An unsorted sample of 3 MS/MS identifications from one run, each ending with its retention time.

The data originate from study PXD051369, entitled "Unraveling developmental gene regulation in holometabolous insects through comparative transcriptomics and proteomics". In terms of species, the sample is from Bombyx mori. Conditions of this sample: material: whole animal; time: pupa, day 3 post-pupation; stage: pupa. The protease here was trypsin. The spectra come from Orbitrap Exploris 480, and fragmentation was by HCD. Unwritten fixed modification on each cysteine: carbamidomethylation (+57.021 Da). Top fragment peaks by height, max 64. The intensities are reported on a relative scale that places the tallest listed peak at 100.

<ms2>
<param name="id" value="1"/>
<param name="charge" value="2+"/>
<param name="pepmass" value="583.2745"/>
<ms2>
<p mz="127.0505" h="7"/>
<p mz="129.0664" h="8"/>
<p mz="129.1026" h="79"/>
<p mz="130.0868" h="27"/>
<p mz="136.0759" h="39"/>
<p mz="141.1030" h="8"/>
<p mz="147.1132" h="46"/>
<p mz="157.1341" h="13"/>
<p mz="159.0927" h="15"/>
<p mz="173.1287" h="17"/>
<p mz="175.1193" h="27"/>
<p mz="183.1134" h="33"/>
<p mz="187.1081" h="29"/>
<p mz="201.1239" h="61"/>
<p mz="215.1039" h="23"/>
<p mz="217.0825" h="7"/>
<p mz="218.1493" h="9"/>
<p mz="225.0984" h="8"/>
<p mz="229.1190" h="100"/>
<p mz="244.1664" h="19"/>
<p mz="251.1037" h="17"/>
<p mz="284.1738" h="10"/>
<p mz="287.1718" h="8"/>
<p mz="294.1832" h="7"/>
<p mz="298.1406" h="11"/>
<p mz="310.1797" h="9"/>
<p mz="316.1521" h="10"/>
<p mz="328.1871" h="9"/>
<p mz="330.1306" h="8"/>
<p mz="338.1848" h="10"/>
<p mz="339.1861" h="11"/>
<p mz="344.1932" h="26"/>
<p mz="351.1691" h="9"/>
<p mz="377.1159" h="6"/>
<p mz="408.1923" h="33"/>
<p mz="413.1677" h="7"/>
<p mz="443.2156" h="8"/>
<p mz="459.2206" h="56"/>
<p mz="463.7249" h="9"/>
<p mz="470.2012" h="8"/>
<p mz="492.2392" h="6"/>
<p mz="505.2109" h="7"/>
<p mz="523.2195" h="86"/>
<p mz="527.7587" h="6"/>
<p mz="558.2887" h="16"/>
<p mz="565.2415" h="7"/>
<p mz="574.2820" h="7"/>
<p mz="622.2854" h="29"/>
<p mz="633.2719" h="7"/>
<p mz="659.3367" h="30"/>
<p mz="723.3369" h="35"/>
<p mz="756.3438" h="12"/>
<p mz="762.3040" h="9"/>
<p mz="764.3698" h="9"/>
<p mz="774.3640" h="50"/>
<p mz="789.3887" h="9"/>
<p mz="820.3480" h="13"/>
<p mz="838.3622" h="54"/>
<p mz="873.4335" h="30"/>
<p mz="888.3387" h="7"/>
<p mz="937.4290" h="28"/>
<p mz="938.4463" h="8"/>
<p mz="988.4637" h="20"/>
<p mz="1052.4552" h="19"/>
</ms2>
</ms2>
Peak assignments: 147.1132 = y1, 351.1691 = y3, 408.1923 = y4, 523.2195 = y5, 622.2854 = y6, 723.3369 = y7, 838.3622 = y8, 937.4290 = y9, 1052.4552 = y10, 229.1190 = b2, 328.1871 = b3, 443.2156 = b4, 129.1026 = y1-H2O, 130.0868 = y1-NH3, 287.1718 = y3-CH4SO, 344.1932 = y4-CH4SO, 459.2206 = y5-CH4SO, 558.2887 = y6-CH4SO, 659.3367 = y7-CH4SO, 774.3640 = y8-CH4SO, 820.3480 = y8-H2O, 873.4335 = y9-CH4SO, 988.4637 = y10-CH4SO, 310.1797 = b3-H2O, 201.1239 = a2, 187.1081 = DV-CO internal, 215.1039 = DV internal, 217.0825 = DT internal, 298.1406 = VDT-H2O internal, 316.1521 = VDT internal, 330.1306 = DVD internal, 377.1159 = N(deam)GGM(ox) internal
Proposed peptide: LDVDTVN(deam)GGM(ox)K
P(correct): 0.99
Recorded at 43.6 min

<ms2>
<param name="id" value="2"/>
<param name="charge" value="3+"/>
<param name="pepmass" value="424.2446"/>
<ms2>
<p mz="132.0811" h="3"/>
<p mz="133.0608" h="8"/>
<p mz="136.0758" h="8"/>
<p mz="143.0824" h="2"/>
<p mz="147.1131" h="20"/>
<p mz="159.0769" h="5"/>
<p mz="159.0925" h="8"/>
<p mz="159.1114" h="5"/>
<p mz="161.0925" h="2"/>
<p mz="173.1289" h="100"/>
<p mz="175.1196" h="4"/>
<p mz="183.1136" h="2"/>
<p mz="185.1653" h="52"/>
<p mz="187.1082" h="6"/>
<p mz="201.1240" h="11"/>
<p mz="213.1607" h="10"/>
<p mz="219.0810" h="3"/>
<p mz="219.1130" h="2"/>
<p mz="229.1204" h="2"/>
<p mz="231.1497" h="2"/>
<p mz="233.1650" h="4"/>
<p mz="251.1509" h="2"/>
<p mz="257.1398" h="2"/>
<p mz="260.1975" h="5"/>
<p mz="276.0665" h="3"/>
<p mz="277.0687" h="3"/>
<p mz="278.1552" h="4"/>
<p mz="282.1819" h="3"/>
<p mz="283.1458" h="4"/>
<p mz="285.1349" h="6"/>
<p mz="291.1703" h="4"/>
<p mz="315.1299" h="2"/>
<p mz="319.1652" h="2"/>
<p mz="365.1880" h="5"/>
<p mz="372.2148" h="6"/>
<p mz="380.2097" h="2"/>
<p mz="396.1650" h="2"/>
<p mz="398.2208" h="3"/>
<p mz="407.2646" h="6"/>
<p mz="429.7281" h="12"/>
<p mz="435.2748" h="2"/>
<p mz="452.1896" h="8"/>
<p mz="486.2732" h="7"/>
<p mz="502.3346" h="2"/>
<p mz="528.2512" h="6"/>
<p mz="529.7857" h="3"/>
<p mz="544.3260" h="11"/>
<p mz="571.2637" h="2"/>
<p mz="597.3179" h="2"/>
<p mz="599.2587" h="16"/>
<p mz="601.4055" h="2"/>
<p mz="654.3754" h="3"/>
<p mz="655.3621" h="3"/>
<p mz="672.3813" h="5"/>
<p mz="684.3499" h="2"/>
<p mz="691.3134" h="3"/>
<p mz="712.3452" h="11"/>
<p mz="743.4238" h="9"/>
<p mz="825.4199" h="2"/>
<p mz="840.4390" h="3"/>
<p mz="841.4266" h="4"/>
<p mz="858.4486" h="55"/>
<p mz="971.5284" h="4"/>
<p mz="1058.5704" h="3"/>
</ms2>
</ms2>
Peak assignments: 147.1131 = y1, 260.1975 = y2, 407.2646 = y3, 544.3260 = y4, 672.3813 = y5, 743.4238 = y6, 372.2148 = y6²⁺, 858.4486 = y7, 429.7281 = y7²⁺, 971.5284 = y8, 486.2732 = y8²⁺, 1058.5704 = y9, 529.7857 = y9²⁺, 213.1607 = b2, 655.3621 = y5-NH3, 841.4266 = y7-NH3, 282.1819 = b3-H2O, 185.1653 = a2, 159.1114 = VS-CO internal, 173.1289 = SL-CO internal, 183.1136 = SL-H2O internal, 187.1082 = VS internal, 201.1240 = SL internal, 229.1204 = LN(deam) internal, 257.1398 = HF-CO internal, 285.1349 = HF internal, 315.1299 = N(deam)AQ internal, 398.2208 = HFL internal, 452.1896 = N(deam)AQH internal
Proposed peptide: IVSLN(deam)AQHFLK
P(correct): 0.99
Recorded at 83.3 min

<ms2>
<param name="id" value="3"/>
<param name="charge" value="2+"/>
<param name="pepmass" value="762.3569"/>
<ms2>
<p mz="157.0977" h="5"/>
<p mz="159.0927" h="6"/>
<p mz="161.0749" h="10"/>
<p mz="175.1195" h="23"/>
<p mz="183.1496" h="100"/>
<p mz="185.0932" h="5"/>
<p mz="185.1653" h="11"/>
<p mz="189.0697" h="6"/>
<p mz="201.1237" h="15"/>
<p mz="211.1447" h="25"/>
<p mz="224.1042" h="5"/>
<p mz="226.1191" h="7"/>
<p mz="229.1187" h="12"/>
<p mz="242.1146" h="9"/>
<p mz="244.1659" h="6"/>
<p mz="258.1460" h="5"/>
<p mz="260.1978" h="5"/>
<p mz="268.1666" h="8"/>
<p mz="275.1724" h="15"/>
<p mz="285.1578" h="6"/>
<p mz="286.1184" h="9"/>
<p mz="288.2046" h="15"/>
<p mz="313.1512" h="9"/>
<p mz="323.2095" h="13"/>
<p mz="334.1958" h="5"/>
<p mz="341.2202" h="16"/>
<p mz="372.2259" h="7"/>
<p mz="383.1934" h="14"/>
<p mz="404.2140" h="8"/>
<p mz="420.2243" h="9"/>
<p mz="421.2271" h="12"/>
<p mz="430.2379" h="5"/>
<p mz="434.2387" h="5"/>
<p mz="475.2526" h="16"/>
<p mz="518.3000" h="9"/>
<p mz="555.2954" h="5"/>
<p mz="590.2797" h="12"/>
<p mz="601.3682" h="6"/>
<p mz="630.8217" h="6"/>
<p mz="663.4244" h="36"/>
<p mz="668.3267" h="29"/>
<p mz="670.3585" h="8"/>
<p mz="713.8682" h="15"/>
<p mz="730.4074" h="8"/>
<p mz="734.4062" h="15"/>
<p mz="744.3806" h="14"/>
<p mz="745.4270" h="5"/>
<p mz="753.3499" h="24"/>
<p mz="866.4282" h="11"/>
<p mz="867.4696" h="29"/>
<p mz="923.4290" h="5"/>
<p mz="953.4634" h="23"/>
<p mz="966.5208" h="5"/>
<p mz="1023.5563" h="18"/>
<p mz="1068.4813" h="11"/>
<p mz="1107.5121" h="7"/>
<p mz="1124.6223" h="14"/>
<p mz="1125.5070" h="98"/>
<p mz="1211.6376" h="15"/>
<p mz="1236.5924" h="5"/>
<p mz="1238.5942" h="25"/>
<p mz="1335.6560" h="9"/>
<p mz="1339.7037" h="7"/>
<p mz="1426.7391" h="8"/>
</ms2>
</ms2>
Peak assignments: 275.1724 = y3, 404.2140 = y4, 475.2526 = y5, 590.2797 = y6, 753.3499 = y7, 866.4282 = y8, 953.4634 = y9, 1068.4813 = y10, 1125.5070 = y11, 1238.5942 = y12, 1335.6560 = y13, 668.3267 = y13²⁺, 189.0697 = b2, 201.1237 = y2-NH3, 258.1460 = y3-NH3, 161.0749 = a2, 268.1666 = PIG internal, 383.1934 = PIGN(deam) internal
Proposed peptide: GMPIGN(deam)SLYDAEGAK
P(correct): 0.99
Recorded at 76.1 min